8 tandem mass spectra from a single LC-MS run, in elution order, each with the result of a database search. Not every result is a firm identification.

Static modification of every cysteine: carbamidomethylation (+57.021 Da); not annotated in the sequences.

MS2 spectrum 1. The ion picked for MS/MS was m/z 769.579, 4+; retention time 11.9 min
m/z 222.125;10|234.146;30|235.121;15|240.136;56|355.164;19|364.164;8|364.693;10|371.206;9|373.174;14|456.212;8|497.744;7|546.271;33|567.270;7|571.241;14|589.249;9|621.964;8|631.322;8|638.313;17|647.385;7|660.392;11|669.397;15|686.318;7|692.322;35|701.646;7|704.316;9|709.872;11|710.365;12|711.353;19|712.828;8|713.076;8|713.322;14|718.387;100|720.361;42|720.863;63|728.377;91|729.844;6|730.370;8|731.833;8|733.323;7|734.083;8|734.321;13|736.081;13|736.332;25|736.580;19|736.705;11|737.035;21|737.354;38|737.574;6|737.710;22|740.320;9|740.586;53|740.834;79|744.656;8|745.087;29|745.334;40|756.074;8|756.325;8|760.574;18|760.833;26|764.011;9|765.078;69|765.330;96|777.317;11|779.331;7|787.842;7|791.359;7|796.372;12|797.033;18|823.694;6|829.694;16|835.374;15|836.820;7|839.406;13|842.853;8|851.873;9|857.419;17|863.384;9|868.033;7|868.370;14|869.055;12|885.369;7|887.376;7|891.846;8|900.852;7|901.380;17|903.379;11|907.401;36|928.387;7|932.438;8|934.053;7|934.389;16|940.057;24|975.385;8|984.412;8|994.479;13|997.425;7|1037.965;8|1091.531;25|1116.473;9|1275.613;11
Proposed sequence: EKDTDSTGS[Phospho]PDRDGMQPSPHEPPYHSK, probability 70% / EKDTDS[Phospho]TGSPDRDGMQPSPHEPPYHSK, probability 20% / EKDTDST[Phospho]GSPDRDGMQPSPHEPPYHSK, probability 5%
The peaks do not settle the modification site.
Marked peaks for the first candidate:
- precursor-NH3^4, 765.330
- y6, 728.377
- precursor-H2O^4, 765.078
- b2-H2O, 240.136
- precursor-H3PO4^4 13C, 745.334
- y18^3, 692.322
- y9^2, 546.271
- y2, 234.146
- precursor-H3PO4^4, 745.087
- y9, 1091.531
- y25^3, 940.057
- y6-NH3, 711.353
- b3-H2O, 355.164
- y7, 857.419
- y11^2, 638.313
- y22^3, 829.694
- int PH, 235.121
- b3, 373.174
- b5-H2O, 571.241
- y23^3 13C, 868.370
- y7-H2O, 839.406
- y8, 994.479
- y6-H2O, 710.365
- y14^2, 796.372
- y11, 1275.613
- b9-H3PO4, 903.379
- y6^2, 364.693
- y3, 371.206
- b5, 589.249
- y5, 631.322
- b16-H2O^2, 891.846
- int PHE, 364.164
- b4-H2O, 456.212
- y23^3, 868.033
- b16^2, 900.852
- y8^2, 497.744
- b15^2, 836.820

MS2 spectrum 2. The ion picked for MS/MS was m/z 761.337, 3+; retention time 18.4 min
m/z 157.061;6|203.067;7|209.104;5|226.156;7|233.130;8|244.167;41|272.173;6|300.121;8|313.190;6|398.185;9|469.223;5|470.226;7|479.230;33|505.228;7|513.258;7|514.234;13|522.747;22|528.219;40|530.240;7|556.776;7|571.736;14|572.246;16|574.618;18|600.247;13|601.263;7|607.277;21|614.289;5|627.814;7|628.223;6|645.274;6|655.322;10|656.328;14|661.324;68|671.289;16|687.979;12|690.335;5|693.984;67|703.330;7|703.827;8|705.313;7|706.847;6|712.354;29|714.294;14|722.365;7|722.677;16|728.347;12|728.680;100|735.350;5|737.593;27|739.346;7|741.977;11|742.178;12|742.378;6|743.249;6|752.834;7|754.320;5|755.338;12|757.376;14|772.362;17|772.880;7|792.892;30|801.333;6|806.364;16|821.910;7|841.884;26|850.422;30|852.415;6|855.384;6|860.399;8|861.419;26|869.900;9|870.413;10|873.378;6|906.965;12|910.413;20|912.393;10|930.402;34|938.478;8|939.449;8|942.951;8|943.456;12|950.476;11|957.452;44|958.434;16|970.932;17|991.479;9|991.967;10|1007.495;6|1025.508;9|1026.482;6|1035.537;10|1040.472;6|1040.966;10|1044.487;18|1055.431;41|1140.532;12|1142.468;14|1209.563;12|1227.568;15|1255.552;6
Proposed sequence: SDPYHATTGPLSPSKDCGS[Phospho]PK, probability 99%
Marked peaks:
- precursor-H3PO4^3, 728.680
- y19^3, 693.984
- y9-H3PO4, 957.452
- y9, 1055.431
- y2, 244.167
- y9^2, 528.219
- b9, 930.402
- y9-H3PO4^2, 479.230
- y16-H3PO4^2, 792.892
- y16^2, 841.884
- y17-H3PO4^2, 861.419
- y10-H3PO4^2, 522.747
- y17^2, 910.413
- y10-H3PO4, 1044.487
- b19-H3PO4^2, 970.932
- b6, 671.289
- y15^2, 806.364
- b12, 1227.568
- y10^2, 571.736
- y10, 1142.468
- y15-H3PO4^2, 757.376
- y13-H3PO4^2, 656.328
- b5, 600.247
- b10^2, 514.234
- y18-H3PO4^2 13C, 943.456
- b11, 1140.532
- b12-H2O, 1209.563
- precursor-H2O^3, 755.338
- y19^2 13C, 1040.966
- b9-H2O, 912.393
- y19-H3PO4^2, 991.479
- int PYH, 398.185
- y8-H3PO4, 860.399
- y18-H3PO4^2, 942.951
- b3, 300.121
- y12-H3PO4^2, 627.814
- y13^2, 705.313
- b10-H2O^2, 505.228
- y5-H3PO4, 530.240
- b2, 203.067
- y2-H2O, 226.156
- y14-H3PO4^2, 706.847
- y11, 1255.552
- y5, 628.223
- b8-H2O, 855.384
- y6, 743.249
- y6-H3PO4, 645.274
- y19^2, 1040.472
- b8, 873.378
- y3-H3PO4, 313.190
- b12^2, 614.289
- int PYHA, 469.223
- int HA, 209.104
- b7-H2O, 754.320

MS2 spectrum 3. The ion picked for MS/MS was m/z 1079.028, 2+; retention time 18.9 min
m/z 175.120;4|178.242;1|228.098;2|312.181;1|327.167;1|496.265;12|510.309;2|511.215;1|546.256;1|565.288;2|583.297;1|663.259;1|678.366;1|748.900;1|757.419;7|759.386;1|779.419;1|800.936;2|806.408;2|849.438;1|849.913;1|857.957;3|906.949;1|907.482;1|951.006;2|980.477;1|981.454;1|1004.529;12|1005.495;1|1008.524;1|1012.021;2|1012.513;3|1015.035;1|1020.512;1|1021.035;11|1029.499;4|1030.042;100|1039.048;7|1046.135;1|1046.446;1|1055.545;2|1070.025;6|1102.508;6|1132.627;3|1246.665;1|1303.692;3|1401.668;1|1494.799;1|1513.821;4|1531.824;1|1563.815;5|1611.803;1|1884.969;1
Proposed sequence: ASSVNSPLGNKPQTLS[Phospho]PSHR, probability 90%
Marked peaks:
- precursor-H3PO4^2, 1030.042
- y9-H3PO4, 1004.529
- y4, 496.265
- y14-H3PO4^2, 757.419
- y9, 1102.508
- precursor-H2O^2, 1070.025
- b16-H3PO4, 1563.815
- y14-H3PO4, 1513.821
- y1, 175.120
- y12-H3PO4, 1303.692
- y16-H3PO4^2, 857.957
- y10-H3PO4, 1132.627
- y15-H3PO4^2, 800.936
- y5-H3PO4, 565.288
- int PLGNK, 510.309
- b11, 1055.545
- y14^2, 806.408
- y18-H3PO4^2, 951.006
- b3-H2O, 228.098
- b6, 546.256
- b15, 1494.799
- y6-H3PO4, 678.366
- y14, 1611.803
- y2, 312.181
- y16^2, 906.949
- y7-H3PO4, 779.419
- b4-H2O, 327.167
- y8-H3PO4, 907.482
- y12, 1401.668
- y11-H3PO4, 1246.665
- b19-H3PO4, 1884.969
- y15^2, 849.913
- y5, 663.259

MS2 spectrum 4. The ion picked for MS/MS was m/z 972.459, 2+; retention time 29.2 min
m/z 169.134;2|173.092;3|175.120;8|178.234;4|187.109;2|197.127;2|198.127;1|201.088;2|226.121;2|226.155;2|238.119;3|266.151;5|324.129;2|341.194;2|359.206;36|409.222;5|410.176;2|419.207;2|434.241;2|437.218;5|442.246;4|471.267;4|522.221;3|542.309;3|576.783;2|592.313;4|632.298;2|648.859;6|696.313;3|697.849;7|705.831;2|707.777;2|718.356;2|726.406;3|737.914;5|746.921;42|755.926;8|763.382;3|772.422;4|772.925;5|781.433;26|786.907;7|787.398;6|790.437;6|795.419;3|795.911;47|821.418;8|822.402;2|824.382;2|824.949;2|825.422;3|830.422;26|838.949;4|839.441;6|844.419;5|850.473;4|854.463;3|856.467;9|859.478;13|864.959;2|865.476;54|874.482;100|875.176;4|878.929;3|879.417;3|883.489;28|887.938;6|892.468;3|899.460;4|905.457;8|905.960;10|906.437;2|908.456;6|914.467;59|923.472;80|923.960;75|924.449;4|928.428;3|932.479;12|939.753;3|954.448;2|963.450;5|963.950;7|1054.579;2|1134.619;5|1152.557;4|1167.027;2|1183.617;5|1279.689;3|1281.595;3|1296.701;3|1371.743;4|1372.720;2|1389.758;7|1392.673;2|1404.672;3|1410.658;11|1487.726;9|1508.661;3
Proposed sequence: VSS[Phospho]PVLETVQQRT[Phospho]PSR, probability 98%
Marked peaks:
- precursor-H3PO4^2, 923.472
- y13^2, 795.911
- y13-H3PO4^2, 746.921
- y3, 359.206
- y14-H3PO4^2, 830.422
- b13-H3PO4, 1487.726
- y1, 175.120
- y11^2, 697.849
- precursor-NH3^2, 963.950
- y13-H2O^2, 786.907
- y13-NH3^2, 787.398
- y11-H3PO4^2, 648.859
- precursor-H2O^2, 963.450
- y10-H3PO4, 1183.617
- y9, 1152.557
- y10-H3PO4^2, 592.313
- y4-H3PO4, 442.246
- y7-H3PO4, 854.463
- y14^2, 879.417
- y5, 696.313
- y11-H3PO4, 1296.701
- b8-H3PO4, 795.419
- y6-H3PO4, 726.406
- y10, 1281.595
- y9-H3PO4, 1054.579
- y6, 824.382
- y3-H2O, 341.194
- y9^2, 576.783
- y10-H2O^2, 632.298
- b2, 187.109

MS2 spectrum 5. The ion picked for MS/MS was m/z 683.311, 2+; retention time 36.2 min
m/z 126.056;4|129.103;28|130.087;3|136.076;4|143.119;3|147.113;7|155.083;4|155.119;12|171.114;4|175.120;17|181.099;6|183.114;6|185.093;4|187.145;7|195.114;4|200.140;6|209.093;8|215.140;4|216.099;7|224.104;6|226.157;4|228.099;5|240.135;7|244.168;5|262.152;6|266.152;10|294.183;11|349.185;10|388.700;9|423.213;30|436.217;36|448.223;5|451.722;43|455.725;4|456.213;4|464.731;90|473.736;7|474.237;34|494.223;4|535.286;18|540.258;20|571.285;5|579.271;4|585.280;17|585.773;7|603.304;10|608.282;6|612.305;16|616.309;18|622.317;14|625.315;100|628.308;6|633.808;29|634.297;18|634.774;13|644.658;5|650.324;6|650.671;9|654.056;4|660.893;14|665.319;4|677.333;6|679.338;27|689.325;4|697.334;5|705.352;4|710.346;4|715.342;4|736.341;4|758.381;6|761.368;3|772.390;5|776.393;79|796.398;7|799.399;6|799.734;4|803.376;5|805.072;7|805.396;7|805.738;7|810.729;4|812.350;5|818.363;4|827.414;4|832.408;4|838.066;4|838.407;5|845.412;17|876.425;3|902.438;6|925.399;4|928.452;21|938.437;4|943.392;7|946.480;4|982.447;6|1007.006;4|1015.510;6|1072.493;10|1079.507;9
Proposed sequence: [Gln->pyro-Glu]-QPLTS[Phospho]PGSVSSSR, probability 99%
Marked peaks:
- y8, 776.393
- y4, 436.217
- y9-H3PO4^2, 423.213
- y7, 679.338
- y5, 535.286
- y9-H3PO4, 845.412
- y1, 175.120
- y6, 622.317
- a3, 294.183
- y3, 349.185
- y8^2, 388.700
- b2, 209.093
- y10-H3PO4^2, 473.736
- y9, 943.392
- a2, 181.099
- y8-H2O, 758.381
- y2, 262.152
- y11^2, 579.271

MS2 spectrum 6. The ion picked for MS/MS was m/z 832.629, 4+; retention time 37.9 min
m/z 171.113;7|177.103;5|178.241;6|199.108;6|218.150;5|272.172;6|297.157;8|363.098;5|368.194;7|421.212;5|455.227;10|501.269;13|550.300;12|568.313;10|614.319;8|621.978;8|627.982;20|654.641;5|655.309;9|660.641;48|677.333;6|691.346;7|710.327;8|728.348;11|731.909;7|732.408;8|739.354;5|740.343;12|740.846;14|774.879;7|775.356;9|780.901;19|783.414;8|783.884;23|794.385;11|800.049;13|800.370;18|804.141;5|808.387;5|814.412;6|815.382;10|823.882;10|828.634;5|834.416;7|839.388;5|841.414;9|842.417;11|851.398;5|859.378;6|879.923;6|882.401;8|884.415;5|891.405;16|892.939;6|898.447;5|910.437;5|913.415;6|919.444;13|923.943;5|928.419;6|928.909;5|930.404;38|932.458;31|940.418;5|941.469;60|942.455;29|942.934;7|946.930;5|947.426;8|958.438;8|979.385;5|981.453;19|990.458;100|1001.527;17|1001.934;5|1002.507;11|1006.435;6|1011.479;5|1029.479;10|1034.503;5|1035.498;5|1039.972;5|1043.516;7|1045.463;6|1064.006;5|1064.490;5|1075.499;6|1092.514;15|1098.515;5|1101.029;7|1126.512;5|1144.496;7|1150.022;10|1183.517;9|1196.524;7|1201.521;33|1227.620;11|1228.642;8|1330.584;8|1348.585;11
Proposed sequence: APQASICSDVDGFPTSQATS[Phospho]PEPGKKDEEAK, probability 60% / APQASICSDVDGFPTS[Phospho]QATSPEPGKKDEEAK, probability 25% / APQASICSDVDGFPTSQAT[Phospho]SPEPGKKDEEAK, probability 15%
The peaks do not settle the modification site.
Marked peaks for the first candidate:
- y18^2, 990.458
- y18-H3PO4^2, 941.469
- y18^3, 660.641
- b9, 930.404
- b12, 1201.521
- y18-H2O^2, 981.453
- y9, 1001.527
- y16^2, 891.405
- y20^2, 1092.514
- y9^2, 501.269
- y22^3, 800.049
- b6-H2O, 550.300
- b7, 728.348
- y11, 1227.620
- y16-H3PO4^2, 842.417
- b13, 1348.585
- b6, 568.313
- y21^2, 1150.022
- b5, 455.227
- b10, 1029.479
- b8, 815.382
- b12-H2O, 1183.517
- y14-NH3^2, 775.356
- b3, 297.157
- b7-H2O, 710.327
- y16-H2O^2, 882.401
- y11^2, 614.319
- y26^3, 958.438
- b13-H2O, 1330.584
- y20-H3PO4^2, 1043.516
- int PT-CO, 171.113
- b11, 1144.496
- y21-H3PO4^2, 1101.029
- b4, 368.194
- y17-H3PO4^2, 892.939
- int PT, 199.108
- y19^2, 1064.006
- y15-NH3^2, 839.388
- b10-H2O, 1011.479
- b11-H2O, 1126.512
- int CSD, 363.098
- y2, 218.150

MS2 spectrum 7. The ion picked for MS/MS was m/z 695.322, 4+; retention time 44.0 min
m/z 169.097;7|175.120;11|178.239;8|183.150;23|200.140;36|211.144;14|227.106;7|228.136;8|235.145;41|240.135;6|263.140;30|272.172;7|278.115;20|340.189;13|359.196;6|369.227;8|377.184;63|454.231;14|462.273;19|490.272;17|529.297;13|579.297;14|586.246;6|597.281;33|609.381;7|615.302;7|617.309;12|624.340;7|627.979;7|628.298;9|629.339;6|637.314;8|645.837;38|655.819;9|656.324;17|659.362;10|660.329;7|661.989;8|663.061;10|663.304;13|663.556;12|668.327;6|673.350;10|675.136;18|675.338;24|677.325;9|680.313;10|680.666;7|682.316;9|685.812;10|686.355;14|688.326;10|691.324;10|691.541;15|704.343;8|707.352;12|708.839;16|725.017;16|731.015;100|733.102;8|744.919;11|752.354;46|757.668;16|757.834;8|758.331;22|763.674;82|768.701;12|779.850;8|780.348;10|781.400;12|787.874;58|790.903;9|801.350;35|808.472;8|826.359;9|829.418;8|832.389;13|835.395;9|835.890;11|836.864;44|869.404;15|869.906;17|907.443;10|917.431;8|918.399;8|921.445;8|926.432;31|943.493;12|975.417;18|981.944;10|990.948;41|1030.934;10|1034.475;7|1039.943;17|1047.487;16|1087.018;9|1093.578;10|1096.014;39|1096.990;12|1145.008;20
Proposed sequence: VYNIPLENYASGSDHLGS[Phospho]HERPDK, probability 98%
Marked peaks:
- y20^3, 763.674
- b3, 377.184
- y15-H3PO4^2, 787.874
- y14-H3PO4^2, 752.354
- y15^2, 836.864
- a2, 235.145
- y18-H3PO4^2, 990.948
- y20-H3PO4^2, 1096.014
- int NI-CO, 200.140
- y14^2, 801.350
- y17-H3PO4^2, 926.432
- b2, 263.140
- int IP-CO, 183.150
- int YN, 278.115
- y20^2, 1145.008
- a4, 462.273
- y17^2, 975.417
- y18^2, 1039.943
- y16-H3PO4^2 13C, 869.906
- b4, 490.272
- y13-H3PO4^2, 708.839
- y19-H3PO4^2, 1047.487
- y16-H3PO4^2, 869.404
- int IP, 211.144
- y10-H3PO4^2, 579.297
- y8-H3PO4^2, 454.231
- int PLE, 340.189
- y6, 781.400
- b8, 943.493
- y11^2, 685.812
- y18-H2O^2, 1030.934
- y8-H3PO4, 907.443
- y10^2, 628.298
- int NI, 228.136
- y13^2, 757.834
- y16^2, 918.399
- y3, 359.196

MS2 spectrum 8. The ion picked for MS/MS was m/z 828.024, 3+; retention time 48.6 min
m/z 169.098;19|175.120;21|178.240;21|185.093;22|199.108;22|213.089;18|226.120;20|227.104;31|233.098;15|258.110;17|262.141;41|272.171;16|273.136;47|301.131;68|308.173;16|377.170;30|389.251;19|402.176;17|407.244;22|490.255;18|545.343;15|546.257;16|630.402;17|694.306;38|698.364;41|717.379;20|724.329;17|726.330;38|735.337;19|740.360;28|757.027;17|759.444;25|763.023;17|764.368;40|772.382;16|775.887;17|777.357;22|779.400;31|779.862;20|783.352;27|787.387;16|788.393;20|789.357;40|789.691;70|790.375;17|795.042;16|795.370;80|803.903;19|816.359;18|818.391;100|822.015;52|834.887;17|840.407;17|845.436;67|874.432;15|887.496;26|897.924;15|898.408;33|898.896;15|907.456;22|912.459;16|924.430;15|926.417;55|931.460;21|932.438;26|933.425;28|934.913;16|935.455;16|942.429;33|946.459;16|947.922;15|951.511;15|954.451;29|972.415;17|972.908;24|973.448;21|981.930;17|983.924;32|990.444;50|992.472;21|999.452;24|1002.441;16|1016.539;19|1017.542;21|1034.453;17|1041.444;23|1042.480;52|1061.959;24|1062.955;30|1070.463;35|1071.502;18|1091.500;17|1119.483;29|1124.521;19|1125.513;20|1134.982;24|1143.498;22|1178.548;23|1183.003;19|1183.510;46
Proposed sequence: HYTVGS[Phospho]YDSLTSHSDYVIDDK, probability 80% / HYTVGSYDS[Phospho]LTSHSDYVIDDK, probability 10% / HYT[Phospho]VGSYDSLTSHSDYVIDDK, probability 5%
The peaks do not settle the modification site.
Marked peaks for the first candidate:
- precursor-H3PO4^3, 795.370
- b2, 301.131
- y19-H3PO4^2, 1042.480
- precursor-H2O^3, 822.015
- a2, 273.136
- y2, 262.141
- y14-NH3^2, 789.357
- y18^3, 694.306
- y17-H3PO4^2, 942.429
- y3, 377.170
- b20-H3PO4^2, 1119.483
- y8, 954.451
- y13^2, 740.360
- b19-H3PO4^2, 1061.959
- y10, 1178.548
- y4, 490.255
- y9, 1091.500
- b3, 402.176
- y9^2, 546.257
- b17-H3PO4^2, 947.922

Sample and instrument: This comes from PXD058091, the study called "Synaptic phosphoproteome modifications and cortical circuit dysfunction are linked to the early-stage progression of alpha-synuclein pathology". The sample derives from Mus musculus. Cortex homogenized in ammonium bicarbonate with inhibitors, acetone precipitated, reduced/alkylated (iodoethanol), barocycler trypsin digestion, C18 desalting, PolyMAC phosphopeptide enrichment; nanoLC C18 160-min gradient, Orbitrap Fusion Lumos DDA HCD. The sample: strain: C57; material: sensorimotor cortex homogenate; treatment: alpha-synuclein preformed fibrils; time: 3 months post-injection; extract: phosphopeptide enrichment (PolyMAC). The sample was digested using trypsin. Instrument: Orbitrap Fusion Lumos (fragmentation by HCD).